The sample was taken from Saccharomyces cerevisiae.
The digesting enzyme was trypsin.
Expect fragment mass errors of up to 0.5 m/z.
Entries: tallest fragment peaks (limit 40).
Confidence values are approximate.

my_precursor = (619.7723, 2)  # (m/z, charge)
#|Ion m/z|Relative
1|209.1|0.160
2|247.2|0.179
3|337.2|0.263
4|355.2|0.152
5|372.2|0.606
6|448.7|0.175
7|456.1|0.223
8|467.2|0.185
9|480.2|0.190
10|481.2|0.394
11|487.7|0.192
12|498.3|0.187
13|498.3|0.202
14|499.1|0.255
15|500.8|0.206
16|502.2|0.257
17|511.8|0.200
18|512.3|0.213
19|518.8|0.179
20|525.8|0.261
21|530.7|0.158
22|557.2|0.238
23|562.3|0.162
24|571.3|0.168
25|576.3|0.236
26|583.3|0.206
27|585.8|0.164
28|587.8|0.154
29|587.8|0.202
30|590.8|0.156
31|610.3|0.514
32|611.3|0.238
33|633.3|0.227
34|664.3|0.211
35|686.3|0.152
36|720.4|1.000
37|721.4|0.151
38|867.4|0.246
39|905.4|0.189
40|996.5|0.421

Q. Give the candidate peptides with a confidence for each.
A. DQQFSNESGAR
P(correct): 0.99
Lower-ranked matches: none

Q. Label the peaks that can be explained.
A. y6 = 633.3, y7 = 720.4, y8 = 867.4, y9^2 = 498.3, y10^2 = 562.3, b3 = 372.2, b3-17 = 355.2, b4-17 = 502.2, y7+i = 721.4

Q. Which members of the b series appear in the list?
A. b3.

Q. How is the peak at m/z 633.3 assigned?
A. The signal at m/z 633.3 corresponds to y6, namely the last 6 residues (NESGAR), charge 1+.

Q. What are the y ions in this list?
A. y6, y7, y8, y9 and y10.